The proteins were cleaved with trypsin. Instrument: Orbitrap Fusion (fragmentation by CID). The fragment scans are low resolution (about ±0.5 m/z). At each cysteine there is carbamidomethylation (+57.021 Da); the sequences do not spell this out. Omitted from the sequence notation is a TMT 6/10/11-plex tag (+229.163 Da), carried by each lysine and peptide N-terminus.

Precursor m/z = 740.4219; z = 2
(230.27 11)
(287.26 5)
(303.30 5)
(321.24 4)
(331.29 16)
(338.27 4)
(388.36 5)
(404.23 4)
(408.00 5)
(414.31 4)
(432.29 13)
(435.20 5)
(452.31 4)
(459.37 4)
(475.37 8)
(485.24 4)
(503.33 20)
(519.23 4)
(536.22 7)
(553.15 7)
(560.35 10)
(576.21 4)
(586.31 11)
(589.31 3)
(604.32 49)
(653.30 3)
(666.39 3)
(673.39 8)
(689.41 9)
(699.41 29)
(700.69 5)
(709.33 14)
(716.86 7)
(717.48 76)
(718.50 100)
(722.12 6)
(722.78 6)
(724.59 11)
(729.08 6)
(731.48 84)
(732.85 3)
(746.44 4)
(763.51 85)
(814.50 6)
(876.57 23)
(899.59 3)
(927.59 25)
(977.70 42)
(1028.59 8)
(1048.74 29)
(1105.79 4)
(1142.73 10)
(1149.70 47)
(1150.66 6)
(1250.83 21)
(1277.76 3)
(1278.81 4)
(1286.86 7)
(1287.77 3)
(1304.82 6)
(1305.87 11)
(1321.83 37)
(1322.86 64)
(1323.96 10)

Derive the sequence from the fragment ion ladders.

The neutral mass of the precursor (m/z 740.4219, 2+) is 1478.829 Da.

In the y series, reading runs from the C-terminus and begins at water plus a proton (19.018):
y2 338.27: +319.25 = a gap that could be R + Y
y3 452.31: +114.04 = N
y5 666.39: +214.08 = a gap that could be D + V, or L/I + T
y6 763.51: +97.12 = P
y7 876.57: +113.06 = L/I
y8 977.70: +101.13 = T
y9 1048.74: +71.04 = A
y10 1149.70: +100.96 = T
Subtracting the last y ion from MH+: 330.14 = T with the terminal +229.16

b ions read from the N-terminal end; the starting point is a proton (1.007):
b1 331.29: +330.28 = T with the terminal +229.16
b2 432.29: +101.00 = T
b3 503.33: +71.04 = A
b4 604.32: +100.99 = T
b5 717.48: +113.16 = L/I
b6 814.50: +97.02 = P
b7 927.59: +113.09 = L/I
b8 1028.59: +101.00 = T
b9 1142.73: +114.14 = N
b10 1305.87: +163.14 = Y
From the final b ion to the whole peptide (MH+ minus water): 155.96 = R

The match is the peptide TTATLPITNYR. Its calculated mass is 1478.830 Da. The ladders do not distinguish L from I.

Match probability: 0.99
Fragment ions:
- 763.51: y6
- 731.48: p-H2O++
- 717.48: b5
- 604.32: b4
- 1149.70: y10
- 977.70: y8
- 1048.74: y9
- 699.41: b5-H2O
- 927.59: b7
- 876.57: y7
- 503.33: b3
- 331.29: b1
- 432.29: b2
- 586.31: b4-H2O
- 1305.87: b10
- 1142.73: b9
- 689.41: a5
- 1028.59: b8
- 475.37: a3
- 536.22: y4-NH3
- 814.50: b6
- 1150.66: y10 isotope
- 303.30: a1
- 435.20: y3-NH3
- 321.24: y2-NH3
- 452.31: y3
- 338.27: y2
- 414.31: b2-H2O
- 746.44: y6-NH3
- 1277.76: a10
- 666.39: y5